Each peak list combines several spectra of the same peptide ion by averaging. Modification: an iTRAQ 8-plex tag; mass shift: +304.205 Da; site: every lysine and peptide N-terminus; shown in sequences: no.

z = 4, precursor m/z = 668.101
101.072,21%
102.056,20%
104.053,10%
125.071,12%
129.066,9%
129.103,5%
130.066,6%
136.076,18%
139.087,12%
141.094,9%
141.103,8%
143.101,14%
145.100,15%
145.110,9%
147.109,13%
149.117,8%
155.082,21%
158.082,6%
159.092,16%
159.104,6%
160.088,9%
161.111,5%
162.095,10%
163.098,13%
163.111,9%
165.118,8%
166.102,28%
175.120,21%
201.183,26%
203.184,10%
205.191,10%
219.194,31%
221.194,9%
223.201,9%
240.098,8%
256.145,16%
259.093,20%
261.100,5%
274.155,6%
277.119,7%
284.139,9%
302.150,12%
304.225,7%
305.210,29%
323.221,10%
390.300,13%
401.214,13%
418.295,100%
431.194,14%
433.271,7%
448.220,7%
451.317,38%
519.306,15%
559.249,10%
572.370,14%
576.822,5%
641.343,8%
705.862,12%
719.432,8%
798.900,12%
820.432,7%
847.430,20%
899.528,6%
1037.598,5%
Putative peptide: IPGFEQPWEEDFGKPER (0.99)
Theoretical neutral mass: 2668.3747 Da
Matched intensity: 42%
Backbone bonds with an ion: 11 of 16
Protein: Phosphoribosylformylglycinamidine synthase (purL, P15254)
Position in protein: 342-358
Species: Escherichia coli
Order taken from the database: P2-G3, E5-Q6, F12-K14, P15-E16
Peak identities: b1+ 418.295, intact tag 305.210, y1+ 175.120, imm(Q) 101.072, imm(E) 102.056, y11++ 847.430, imm(W) 159.092, y6++ 519.306, int. PGFE 431.194, b3+ 572.370, y3+ 401.214, a1+ 390.300, int. PGF 302.150, y10++ 798.900, y9++ 705.862, int. PGFEQ 559.249, y8++ 641.343, b4+ 719.432, y6+ 1037.598, y7++ 576.822

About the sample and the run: Organism of origin: Escherichia coli. Fragmentation used: HCD.